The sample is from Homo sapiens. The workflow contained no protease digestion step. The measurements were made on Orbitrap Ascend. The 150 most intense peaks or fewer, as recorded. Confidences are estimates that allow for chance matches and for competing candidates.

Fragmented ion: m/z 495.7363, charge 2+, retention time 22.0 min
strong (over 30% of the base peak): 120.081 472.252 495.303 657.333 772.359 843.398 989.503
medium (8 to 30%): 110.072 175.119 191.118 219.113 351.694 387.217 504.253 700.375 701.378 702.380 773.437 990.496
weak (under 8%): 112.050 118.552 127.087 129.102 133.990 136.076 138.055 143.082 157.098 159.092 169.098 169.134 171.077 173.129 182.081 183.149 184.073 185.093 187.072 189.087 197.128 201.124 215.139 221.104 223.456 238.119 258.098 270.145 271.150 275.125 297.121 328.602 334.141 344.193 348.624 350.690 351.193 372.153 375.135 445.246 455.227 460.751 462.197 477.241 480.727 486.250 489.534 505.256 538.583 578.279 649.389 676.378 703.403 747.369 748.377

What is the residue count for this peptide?
The peptide has 9 residues.

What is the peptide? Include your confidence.
FADGQPAER - 99%

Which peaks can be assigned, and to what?
772.359,y7
120.081,imm(F)
472.252,y4
657.333,y6
843.398,y8
191.118,a2
175.119,y1
219.113,b2
334.141,b3
455.227,y4-NH3
372.153,internal ADGQ
187.072,internal AD
169.098,internal PA

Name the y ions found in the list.
y1, y4, y6, y7 and y8.

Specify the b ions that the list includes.
b2 and b3.

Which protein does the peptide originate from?
Nischarin (NISCH, Q9Y2I1), residues 1027 to 1035.